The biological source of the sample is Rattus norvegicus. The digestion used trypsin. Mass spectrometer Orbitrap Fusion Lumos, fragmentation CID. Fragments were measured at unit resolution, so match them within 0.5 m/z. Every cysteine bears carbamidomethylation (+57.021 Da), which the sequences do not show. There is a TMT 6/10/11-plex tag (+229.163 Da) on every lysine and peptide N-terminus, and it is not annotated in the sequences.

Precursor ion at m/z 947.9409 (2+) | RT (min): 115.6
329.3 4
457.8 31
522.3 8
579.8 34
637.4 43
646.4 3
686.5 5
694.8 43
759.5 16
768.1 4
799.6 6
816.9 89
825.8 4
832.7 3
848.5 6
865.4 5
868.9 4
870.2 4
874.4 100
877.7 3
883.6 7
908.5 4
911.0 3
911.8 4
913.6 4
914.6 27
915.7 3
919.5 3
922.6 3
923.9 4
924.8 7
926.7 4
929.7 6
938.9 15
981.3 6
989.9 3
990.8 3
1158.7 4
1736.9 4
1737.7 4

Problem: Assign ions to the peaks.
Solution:
ion	m/z
y8+	981.3
b1+	329.3
b2+	686.5
b3+	799.6
b4+	914.6
b6+	1158.7
b6++	579.8
b7++	637.4
b8++	694.8
b9++	759.5
b10++	816.9
b11++	874.4
precursor-H2O++	938.9
b4+ M+1	915.7

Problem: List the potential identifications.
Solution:
1) VKLDEDDDEDDE, probability 99%

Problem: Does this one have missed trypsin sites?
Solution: The chain stayed uncut after K2, which makes 1.

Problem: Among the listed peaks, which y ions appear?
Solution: y8.

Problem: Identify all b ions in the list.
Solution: b1, b2, b3, b4, b6, b7, b8, b9, b10 and b11.

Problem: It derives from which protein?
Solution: Nucleophosmin (Npm1, P13084), residues 156 to 167.